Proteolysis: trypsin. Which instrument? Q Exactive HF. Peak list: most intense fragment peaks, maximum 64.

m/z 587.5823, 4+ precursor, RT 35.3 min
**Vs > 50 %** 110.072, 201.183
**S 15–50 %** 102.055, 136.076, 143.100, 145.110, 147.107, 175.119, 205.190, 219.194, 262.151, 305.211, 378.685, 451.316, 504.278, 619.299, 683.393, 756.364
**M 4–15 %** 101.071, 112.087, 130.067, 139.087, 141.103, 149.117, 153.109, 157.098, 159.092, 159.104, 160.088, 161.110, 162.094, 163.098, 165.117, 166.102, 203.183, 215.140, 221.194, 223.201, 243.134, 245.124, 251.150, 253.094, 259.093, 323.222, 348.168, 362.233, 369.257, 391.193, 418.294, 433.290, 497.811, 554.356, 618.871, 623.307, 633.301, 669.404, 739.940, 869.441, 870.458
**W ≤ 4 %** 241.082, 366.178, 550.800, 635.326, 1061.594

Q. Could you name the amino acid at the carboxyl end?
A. Arginine, i.e. R.

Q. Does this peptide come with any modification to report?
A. Modified: yes (an iTRAQ 8-plex tag on the N-terminus and an iTRAQ 8-plex tag on K1).

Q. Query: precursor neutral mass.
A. The value is 2346.300 Da, the product of (m/z − 1.00728) and 4.

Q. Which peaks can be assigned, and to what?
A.
- 110.072: imm. H
- 756.364: y6
- 619.299: y5
- 262.151: y2
- 504.278: y4
- 683.393: b6(2+)
- 175.119: y1
- 305.211: tag ion
- 102.055: imm. E
- 378.685: y6(2+)
- 869.441: y7
- 618.871: b5(2+)
- 253.094: internal HD
- 497.811: b3(2+)
- 369.257: b1(2+)
- 245.124: y2-17
- 433.290: b2(2+)
- 739.940: b7(2+)
- 259.093: internal EE
- 251.150: internal LH
- 391.193: y3
- 554.356: b4(2+)
- 101.071: imm. Q
- 243.134: internal EL
- 215.140: internal EL-28
- 112.087: imm. R-17
- 241.082: internal EE-18
- 366.178: internal LHD

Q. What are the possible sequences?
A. [+304.2054]-K[+304.2054]QELEEILHDLESR
ID confidence: very strong, 99%
Close rivals: n/a

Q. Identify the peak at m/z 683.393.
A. m/z 683.393 is assigned as b6(2+), that is, the first 6 residues (KQELEE), charge 2+.

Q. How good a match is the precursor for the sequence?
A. theoretical_mz=587.5824; error=-0.2 ppm.

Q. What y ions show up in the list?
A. y1, y2, y3, y4, y5, y6 and y7.